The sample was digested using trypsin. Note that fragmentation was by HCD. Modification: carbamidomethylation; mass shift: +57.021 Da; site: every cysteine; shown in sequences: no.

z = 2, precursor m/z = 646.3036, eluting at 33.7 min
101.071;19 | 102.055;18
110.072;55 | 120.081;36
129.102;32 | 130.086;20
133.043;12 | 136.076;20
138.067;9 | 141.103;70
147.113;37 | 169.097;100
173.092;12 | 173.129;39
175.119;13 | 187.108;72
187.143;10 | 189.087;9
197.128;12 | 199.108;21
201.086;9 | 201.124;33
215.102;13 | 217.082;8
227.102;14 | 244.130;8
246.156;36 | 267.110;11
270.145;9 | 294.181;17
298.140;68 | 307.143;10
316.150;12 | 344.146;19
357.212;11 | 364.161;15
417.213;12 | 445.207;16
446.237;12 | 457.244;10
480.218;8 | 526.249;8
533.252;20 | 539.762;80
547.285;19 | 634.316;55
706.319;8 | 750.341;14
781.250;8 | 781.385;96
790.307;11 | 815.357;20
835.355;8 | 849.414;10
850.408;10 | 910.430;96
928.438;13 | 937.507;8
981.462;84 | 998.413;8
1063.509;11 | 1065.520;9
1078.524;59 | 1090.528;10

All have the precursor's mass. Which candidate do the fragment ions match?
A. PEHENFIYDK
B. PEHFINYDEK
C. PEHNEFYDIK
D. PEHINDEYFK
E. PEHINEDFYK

Choose D, PEHINDEYFK.

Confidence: 99%
Fragment assignments:
ion	m/z
imm E	102.055
imm H	110.072
imm F	120.081
y1-H2O	129.102
y1-NH3	130.086
imm Y	136.076
y1	147.113
a2	199.108
b2	227.102
y2	294.181
b3	364.161
y3	457.244
int HIND	480.218
y8 2+	533.252
b6	706.319
y6	815.357
b7	835.355
y7-H2O	910.430
y7	928.438
b8	998.413